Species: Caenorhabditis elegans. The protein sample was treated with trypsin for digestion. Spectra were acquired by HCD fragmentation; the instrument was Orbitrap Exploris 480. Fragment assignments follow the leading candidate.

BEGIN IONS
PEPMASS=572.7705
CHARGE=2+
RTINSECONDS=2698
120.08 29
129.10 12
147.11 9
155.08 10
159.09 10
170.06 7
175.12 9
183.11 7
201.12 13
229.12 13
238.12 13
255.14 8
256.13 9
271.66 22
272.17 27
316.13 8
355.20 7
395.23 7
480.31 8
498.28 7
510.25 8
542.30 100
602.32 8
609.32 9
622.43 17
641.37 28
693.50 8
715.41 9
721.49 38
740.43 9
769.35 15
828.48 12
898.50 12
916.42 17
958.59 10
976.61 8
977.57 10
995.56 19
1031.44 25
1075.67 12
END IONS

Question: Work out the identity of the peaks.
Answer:
147.11 → y1 +K
395.23 → y3 +TF
510.25 → y4 +D
609.32 → y5 +V
769.35 → y6 +C[Carbamidomethyl]
916.42 → y7 +F
1031.44 → y8 +D
229.12 → b2 +ID
129.10 → y1-H2O
201.12 → a2
120.08 → imm(F)

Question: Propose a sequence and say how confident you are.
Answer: IDFC[Carbamidomethyl]VDTFK [confident, 99%]

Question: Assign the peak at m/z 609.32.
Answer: The identity of the m/z 609.32 peak is y5: the last 5 residues (VDTFK), charge 1+.

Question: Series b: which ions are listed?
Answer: b2.

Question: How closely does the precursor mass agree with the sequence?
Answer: -0.5 ppm, based on a calculated m/z of 572.7708.